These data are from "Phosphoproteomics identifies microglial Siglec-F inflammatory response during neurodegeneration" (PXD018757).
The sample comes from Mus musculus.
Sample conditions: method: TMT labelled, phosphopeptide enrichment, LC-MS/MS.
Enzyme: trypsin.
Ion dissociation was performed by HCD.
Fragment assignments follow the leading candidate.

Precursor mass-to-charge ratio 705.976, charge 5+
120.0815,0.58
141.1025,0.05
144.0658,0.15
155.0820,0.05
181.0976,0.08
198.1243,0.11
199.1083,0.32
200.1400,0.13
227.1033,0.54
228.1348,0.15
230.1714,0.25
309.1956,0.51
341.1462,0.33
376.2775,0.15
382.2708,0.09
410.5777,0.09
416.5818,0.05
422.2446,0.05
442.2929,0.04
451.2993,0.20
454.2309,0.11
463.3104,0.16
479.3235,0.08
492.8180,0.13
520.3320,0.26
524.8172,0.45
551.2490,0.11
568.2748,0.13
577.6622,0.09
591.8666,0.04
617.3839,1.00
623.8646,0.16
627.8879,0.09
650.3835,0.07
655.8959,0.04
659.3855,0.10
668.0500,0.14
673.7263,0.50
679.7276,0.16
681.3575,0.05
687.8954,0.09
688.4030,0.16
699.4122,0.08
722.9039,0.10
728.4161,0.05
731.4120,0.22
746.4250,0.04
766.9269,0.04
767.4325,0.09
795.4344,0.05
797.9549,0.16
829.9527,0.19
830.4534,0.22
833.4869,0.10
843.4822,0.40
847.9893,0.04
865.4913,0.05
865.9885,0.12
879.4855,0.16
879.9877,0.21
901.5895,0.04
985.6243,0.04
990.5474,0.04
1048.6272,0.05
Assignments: 376.2775 -> y1, 463.3104 -> y2, 520.3320 -> y3, 617.3839 -> y4, 309.1956 -> y4^2, 746.4250 -> y5, 843.4822 -> y6, 422.2446 -> y6^2, 990.5474 -> y7, 722.9039 -> y11^2, 901.5895 -> b5, 451.2993 -> b5^2, 1048.6272 -> b6, 524.8172 -> b6^2, 623.8646 -> b8^2, 659.3855 -> b9^2, 687.8954 -> b10^2, 731.4120 -> b11^2, 766.9269 -> b12^2, 795.4344 -> b13^2, 728.4161 -> y5-H2O, 442.2929 -> b5-H2O^2, 650.3835 -> b9-H2O^2, 829.9527 -> b14-H3PO4^2, 879.4855 -> b15-H3PO4^2, 155.0820 -> internal-PG, 181.0976 -> internal-PT-H2O, 199.1083 -> internal-PT, 200.1400 -> internal-NL-CO, 227.1033 -> internal-PE, 228.1348 -> internal-NL, 341.1462 -> internal-PEN, 454.2309 -> internal-PENL, 568.2748 -> internal-PENLN, 681.3575 -> internal-PENLNL, 120.0815 -> immonium F, 230.1714 -> whole tag, 830.4534 -> b14-H3PO4^2 M+1, 879.9877 -> b15-H3PO4^2 M+1
Call: (tmt)-K(tmt)AVGSM(ox)PTAGSAGS(ph)VPENLNLFPEPGSK(tmt)
Conf.: 0.98
Mods: a TMT 6/10/11-plex tag on the N-terminus, a TMT 6/10/11-plex tag on K1, oxidation on M6, phosphorylation on S14 and a TMT 6/10/11-plex tag on K28; Calculated monoisotopic mass: 3524.8195 Da; Matched intensity: 74%; Bonds covered: 16 of 27; Protein: Stromal membrane-associated protein 2 (Smap2, Q7TN29); Location: 226-253; Residues the ladder does not order: K1-S5, P7-T8, S14-E17, N18-L21